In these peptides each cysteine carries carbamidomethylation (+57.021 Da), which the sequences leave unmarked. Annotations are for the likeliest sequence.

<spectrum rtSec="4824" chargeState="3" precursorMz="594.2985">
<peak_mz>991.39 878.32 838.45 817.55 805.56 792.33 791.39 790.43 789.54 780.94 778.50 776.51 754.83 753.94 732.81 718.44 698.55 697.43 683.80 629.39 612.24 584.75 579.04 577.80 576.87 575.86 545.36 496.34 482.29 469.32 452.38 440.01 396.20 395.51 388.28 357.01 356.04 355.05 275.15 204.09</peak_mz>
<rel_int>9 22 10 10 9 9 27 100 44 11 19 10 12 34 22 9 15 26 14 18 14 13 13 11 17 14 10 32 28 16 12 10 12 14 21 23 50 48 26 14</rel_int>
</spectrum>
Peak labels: 204.09 (y2); 275.15 (y3); 388.28 (y4); 790.43 (y7); 452.38 (y8^2+); 878.32 (b8); 440.01 (b8^2+); 991.39 (b9); 496.34 (b9^2+); 697.43 (b12^2+); 753.94 (b13^2+); 789.54 (b14^2+); 838.45 (y15-H2O^2+); 545.36 (y10^2+ or b5); 791.39 (y7 isotope)
Top hit: SKEEAFDAICQ[Deamidated]LIAGK - 0.95
Calculated monoisotopic mass: 1779.8713 Da
Intensity explained: 48%
Protein's organism: Mus musculus
Order not fixed by the main ion series: S1-A8, C10-L12, G15-K16

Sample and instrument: Sampled organism(s): Mus musculus. Experimental condition: material: aortic arch; genotype: Ldlr knockout; medium: high-fat diet; time: 15 weeks of treatment; treatment: control antisense oligonucleotide (ASO-CT). Digested with trypsin. Mass spectrometer: Orbitrap Fusion Lumos. Fragmentation method: CID. Fragment masses are of low resolution, good to about 0.5 m/z.